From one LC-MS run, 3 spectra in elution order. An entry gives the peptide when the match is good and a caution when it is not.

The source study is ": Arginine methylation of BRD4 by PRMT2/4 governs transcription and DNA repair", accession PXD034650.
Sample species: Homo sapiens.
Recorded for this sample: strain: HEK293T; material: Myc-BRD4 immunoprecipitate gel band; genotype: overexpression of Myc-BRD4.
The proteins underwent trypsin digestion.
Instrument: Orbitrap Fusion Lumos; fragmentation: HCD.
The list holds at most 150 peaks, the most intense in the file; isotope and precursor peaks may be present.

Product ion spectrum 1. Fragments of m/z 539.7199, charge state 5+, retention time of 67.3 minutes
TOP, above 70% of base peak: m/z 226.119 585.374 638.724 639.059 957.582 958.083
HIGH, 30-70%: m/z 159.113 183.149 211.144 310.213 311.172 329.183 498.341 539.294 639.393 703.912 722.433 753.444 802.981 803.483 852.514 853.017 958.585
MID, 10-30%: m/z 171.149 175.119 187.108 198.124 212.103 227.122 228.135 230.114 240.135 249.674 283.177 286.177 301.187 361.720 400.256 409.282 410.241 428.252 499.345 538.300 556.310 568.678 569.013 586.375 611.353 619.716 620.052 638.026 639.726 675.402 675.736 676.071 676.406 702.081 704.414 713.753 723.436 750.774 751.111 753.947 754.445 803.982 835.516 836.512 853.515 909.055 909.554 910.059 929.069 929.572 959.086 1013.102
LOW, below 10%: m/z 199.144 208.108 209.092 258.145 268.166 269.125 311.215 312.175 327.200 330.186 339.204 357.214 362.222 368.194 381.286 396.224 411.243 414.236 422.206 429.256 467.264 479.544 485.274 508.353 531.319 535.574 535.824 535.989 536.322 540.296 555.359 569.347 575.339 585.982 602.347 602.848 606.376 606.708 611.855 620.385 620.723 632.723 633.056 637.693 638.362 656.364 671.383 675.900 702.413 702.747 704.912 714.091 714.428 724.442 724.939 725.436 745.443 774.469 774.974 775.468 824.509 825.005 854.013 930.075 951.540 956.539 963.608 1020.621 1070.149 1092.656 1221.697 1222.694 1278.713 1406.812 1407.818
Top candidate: AASVVQPQPLVVVK[+57.0215]EEKIHSPIIR
Confidence: low
Next best: AASVVQPQPLVVVKEE[+57.0215]KIHSPIIR (very low)
The fragments leave the site open.
What each peak is (top candidate):
internal QP: 226.119
y16+++ M+1: 639.059
y16++ M+1: 958.083
y16++: 957.582
y16+++: 638.724
y5: 585.374
y4: 498.341
b4-H2O: 311.172
y6: 722.433
internal PL: 211.144
y16+++ M+2: 639.393
y13++: 802.981
internal PL-CO: 183.149
y13++ M+1: 803.483
y16++ M+2: 958.585
y14++: 852.514
y14++ M+1: 853.017
internal PLV: 310.213
b4: 329.183
internal SV-CO: 159.113
y11++: 703.912
y12++: 753.444
y12++ M+1: 753.947
b5: 428.252
y11++ M+1: 704.414
y5 M+1: 586.375
y14++ M+2: 853.515
internal PLVV: 409.282
y6 M+1: 723.436
internal QP-CO: 198.124
internal SV: 187.108
b3-H2O: 212.103
internal VQ: 228.135
y14+++: 568.678
y7: 835.516
b3: 230.114
y13++ M+2: 803.982
y15++: 909.055
y4 M+1: 499.345
b5-H2O: 410.241
y1: 175.119
y16++ M+3: 959.086
y7 M+1: 836.512
y16+++ M+3: 639.726
y15++ M+1: 909.554
y6++: 361.720
a5: 400.256
b6: 556.310
y4++: 249.674
internal EK-H2O: 240.135
y14+++ M+1: 569.013
internal SVV: 286.177
y15++ M+2: 910.059
y12++ M+2: 754.445
internal QP M+1: 227.122
y17-NH3++: 1013.102
a4: 301.187
internal VV-CO: 171.149
y10++: 611.353
internal QPL: 339.204
y10: 1221.697
y11: 1406.812
b5-H2O M+1: 411.243
y14+++ M+2: 569.347
internal VV: 199.144
internal ASVV: 357.214
internal PLV M+1: 311.215
y11++ M+2: 704.912
y10++ M+1: 611.855
y15+++: 606.376
internal PLVVV: 508.353
b4-H2O M+1: 312.175
y9: 1092.656
y10 M+1: 1222.694
y6++ M+1: 362.222
y15+++ M+1: 606.708
internal VK[+57.0215]E: 414.236
b5 M+1: 429.256
b4 M+1: 330.186
y11 M+1: 1407.818
y8: 963.608
internal SVV-H2O: 268.166
internal EK: 258.145
y10-H2O++: 602.347
y10-H2O++ M+1: 602.848
y14++ M+3: 854.013
y6 M+2: 724.442
internal VK[+57.0215]E-H2O: 396.224

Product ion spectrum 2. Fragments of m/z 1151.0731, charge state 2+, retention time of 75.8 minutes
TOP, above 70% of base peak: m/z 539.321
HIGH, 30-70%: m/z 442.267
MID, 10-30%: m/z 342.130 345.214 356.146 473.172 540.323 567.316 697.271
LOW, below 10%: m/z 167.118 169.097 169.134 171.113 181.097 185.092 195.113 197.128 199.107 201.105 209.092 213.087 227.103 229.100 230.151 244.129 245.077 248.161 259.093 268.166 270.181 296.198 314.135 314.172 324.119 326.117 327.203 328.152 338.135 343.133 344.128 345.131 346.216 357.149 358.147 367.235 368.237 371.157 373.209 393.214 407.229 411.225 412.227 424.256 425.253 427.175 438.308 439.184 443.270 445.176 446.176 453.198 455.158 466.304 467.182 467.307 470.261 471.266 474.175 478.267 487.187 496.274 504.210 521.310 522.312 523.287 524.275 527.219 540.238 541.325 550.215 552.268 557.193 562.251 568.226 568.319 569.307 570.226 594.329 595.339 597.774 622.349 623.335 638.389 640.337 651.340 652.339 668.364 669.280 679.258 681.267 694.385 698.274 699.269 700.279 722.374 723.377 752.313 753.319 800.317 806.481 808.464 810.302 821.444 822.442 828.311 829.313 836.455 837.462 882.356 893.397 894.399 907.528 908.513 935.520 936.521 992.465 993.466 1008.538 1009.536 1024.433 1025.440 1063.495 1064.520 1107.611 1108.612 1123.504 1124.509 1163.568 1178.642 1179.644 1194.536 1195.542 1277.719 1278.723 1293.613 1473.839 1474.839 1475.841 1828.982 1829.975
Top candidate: MPDEPEEPVVAVSS[+27.9949]PAVPPPTK
Confidence: low
Next best: MPDEPEEPVVAVS[+27.9949]SPAVPPPTK (low)
The fragments leave the site open.
What each peak is (top candidate):
y5: 539.321
y4: 442.267
y5 M+1: 540.323
internal EPE: 356.146
internal PDE: 342.130
b4: 473.172
y3: 345.214
internal PDEPEE: 697.271
b7: 828.311
b3: 344.128
internal EP: 227.103
internal PVVA: 367.235
y4 M+1: 443.270
y5-H2O: 521.310
internal PD: 213.087
internal PVVAV: 466.304
b6: 699.269
y12: 1178.642
y15 M+1: 1474.839
y15: 1473.839
internal PEEPV: 552.268
internal PVV: 296.198
a4: 445.176
internal PP: 195.113
b9: 1024.433
internal PEEPVV: 651.340
y4-H2O: 424.256
internal PDEPE: 568.226
b10: 1123.504
y12 M+1: 1179.644
internal PT: 199.107
internal PEEP: 453.198
b11: 1194.536
y10: 1008.538
b4 M+1: 474.175
internal PV: 197.128
internal PDEPEE M+1: 698.274
b7 M+1: 829.313
internal EPE M+1: 357.149
y11: 1107.611
internal PDEP: 439.184
internal PV-CO: 169.134
y2: 248.161
a7: 800.317
a2: 201.105
b2: 229.100
internal EPE-H2O: 338.135
b11 M+1: 1195.542
b10 M+1: 1124.509
y8: 806.481
y6: 638.389
internal EE: 259.093
y3-H2O: 327.203
y3 M+1: 346.216
b7-H2O: 810.302
y13: 1277.719
b9 M+1: 1025.440
internal PPPT: 393.214
y5 M+2: 541.325
y5-H2O M+1: 522.312
y18 M+1: 1829.975
y15 M+2: 1475.841
y11 M+1: 1108.612
internal PDE M+1: 343.133
internal DE: 245.077
internal PVVAV M+1: 467.307
internal PA: 169.097
internal PVVA M+1: 368.237
b5: 570.226
y13 M+1: 1278.723
internal PAV: 268.166
b12: 1293.613
internal PEEPVV M+1: 652.339
internal EP-H2O: 209.092
internal PP-CO: 167.118
b4-H2O: 455.158
y10 M+1: 1009.536
b3-H2O: 326.117
internal PDE-H2O: 324.119
b3 M+1: 345.131
internal PD-CO: 185.092
y18: 1828.982
internal PT-H2O: 181.097
internal SS[+27.9949]PA: 371.157
y2-H2O: 230.151
a4 M+1: 446.176
internal VVA: 270.181
internal VA: 171.113

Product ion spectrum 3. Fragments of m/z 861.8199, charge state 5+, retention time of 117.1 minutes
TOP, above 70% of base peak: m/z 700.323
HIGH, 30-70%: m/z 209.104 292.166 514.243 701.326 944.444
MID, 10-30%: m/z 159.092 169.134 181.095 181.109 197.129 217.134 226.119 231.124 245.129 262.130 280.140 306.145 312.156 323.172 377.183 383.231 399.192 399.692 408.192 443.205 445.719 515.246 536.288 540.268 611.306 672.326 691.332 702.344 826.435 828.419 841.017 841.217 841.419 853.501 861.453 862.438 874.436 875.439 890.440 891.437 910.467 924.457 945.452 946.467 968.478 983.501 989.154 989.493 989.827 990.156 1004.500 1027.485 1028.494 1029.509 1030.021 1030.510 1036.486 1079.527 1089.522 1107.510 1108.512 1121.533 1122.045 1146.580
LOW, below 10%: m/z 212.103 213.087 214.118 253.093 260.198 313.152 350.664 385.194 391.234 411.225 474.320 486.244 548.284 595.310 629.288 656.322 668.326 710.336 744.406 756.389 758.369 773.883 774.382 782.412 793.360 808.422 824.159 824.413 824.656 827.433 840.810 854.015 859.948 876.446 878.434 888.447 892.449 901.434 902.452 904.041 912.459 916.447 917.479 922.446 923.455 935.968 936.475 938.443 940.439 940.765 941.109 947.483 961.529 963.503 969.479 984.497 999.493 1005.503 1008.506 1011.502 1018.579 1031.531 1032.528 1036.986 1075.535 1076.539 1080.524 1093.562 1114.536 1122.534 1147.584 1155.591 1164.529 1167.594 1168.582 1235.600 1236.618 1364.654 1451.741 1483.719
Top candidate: no reliable match